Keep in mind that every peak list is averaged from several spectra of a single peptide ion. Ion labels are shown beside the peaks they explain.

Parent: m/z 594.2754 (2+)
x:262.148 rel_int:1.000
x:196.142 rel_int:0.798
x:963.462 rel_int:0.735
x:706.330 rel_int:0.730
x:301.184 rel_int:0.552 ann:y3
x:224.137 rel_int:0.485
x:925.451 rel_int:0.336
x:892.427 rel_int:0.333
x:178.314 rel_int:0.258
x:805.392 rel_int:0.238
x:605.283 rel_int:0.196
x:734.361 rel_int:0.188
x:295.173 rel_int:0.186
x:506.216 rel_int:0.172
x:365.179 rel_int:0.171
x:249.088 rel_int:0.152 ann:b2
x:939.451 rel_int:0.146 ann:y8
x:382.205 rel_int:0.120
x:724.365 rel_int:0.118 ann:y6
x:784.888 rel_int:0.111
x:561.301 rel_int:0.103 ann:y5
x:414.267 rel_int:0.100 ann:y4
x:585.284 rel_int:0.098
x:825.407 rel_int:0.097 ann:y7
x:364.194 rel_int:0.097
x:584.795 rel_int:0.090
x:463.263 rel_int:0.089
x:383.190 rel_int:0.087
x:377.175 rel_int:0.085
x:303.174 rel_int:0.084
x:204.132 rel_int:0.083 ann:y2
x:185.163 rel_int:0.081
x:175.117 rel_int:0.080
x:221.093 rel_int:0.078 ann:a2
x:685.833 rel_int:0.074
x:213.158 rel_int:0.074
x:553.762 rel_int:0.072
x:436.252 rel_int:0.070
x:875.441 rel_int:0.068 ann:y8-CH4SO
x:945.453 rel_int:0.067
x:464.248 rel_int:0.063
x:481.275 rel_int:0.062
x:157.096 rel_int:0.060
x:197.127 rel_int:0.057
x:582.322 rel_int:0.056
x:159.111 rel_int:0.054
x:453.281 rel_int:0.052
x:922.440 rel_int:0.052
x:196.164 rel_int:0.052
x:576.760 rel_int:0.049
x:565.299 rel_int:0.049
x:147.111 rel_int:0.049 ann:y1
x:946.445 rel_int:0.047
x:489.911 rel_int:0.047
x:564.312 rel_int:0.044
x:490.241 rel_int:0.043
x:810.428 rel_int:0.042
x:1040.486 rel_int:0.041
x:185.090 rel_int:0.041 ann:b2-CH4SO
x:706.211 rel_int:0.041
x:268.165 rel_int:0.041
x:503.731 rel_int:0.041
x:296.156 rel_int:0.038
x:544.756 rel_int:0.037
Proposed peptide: M[Oxidation]TNTYM[Oxidation]LPGK
Confidence in the match: confident
Other possibilities: -
Chemical formula: C50H82N12O17S2
Calculated mass: 1186.5362 Da
Explained intensity: 16%
Bonds covered: 8 of 9
From protein: Metalloprotease TldD (tldD, P0AGG8)
Location: 363-372
Protein's organism: Escherichia coli
Stretches of unproven order: M1-T2

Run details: Derived from Escherichia coli. Spectra were acquired by HCD fragmentation.